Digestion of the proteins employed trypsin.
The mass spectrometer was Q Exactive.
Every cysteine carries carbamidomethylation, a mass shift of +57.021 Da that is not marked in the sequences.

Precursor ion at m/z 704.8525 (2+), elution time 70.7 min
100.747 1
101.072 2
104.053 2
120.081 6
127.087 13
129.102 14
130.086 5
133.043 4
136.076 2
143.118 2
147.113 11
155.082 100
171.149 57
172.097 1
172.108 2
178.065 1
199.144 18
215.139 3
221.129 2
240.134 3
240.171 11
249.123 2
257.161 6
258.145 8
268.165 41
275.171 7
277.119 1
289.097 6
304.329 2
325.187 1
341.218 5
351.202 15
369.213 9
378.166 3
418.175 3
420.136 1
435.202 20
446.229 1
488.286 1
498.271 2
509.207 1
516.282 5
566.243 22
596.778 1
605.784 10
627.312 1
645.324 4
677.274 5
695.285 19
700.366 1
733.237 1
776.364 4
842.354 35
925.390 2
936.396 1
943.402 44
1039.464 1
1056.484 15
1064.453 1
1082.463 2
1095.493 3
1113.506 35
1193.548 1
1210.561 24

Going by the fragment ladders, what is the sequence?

Neutral mass 1407.690 Da (precursor m/z 704.8525, 2+).

y ladder as read from the C-terminus, with water plus a proton (19.018) as the base:
y1 147.113: +128.095 = K
y2 275.171: +128.058 = Q
y3 435.202: +160.031 = C(+57.02)
y4 566.243: +131.041 = M
y5 695.285: +129.042 = E
y6 842.354: +147.069 = F
y7 943.402: +101.048 = T
y8 1056.484: +113.082 = L/I
y9 1113.506: +57.022 = G
y10 1210.561: +97.055 = P
From the final y ion to the full peptide (MH+): 198.14 = perhaps V + V

What the steps support is (198.14 Da)PGLTFEMCQK; they leave the rest open. Mass does not tell L from I, so L stands for either.

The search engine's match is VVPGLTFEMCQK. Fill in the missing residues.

198.14: VV, 198.137 by calculation
Total: 1407.689 Da calculated, 1407.690 Da from the precursor.

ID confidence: firm
Peaks accounted for: 101.07 immonium Q, 104.05 immonium M, 120.08 immonium F, 127.09 int PG-CO, 129.10 y1-H2O, 130.09 y1-NH3, 133.04 immonium C(cam), 147.11 y1, 155.08 int PG, 171.15 a2, 199.14 b2, 215.14 int LT, 221.13 int TF-CO, 249.12 int TF, 257.16 y2-H2O, 258.15 y2-NH3, 268.17 int PGL, 275.17 y2, 277.12 int FE, 289.10 int CQ, 369.21 int PGLT, 378.17 int TFE, 418.18 y3-NH3, 420.14 int MCQ, 435.20 y3, 509.21 int TFEM, 516.28 int PGLTF, 566.24 y4, 596.78 y10-H2O++, 605.78 y10++, 645.32 int PGLTFE, 677.27 y5-H2O, 695.29 y5, 842.35 y6, 925.39 y7-H2O, 943.40 y7, 1039.46 y8-NH3, 1056.48 y8, 1095.49 y9-H2O, 1113.51 y9, 1210.56 y10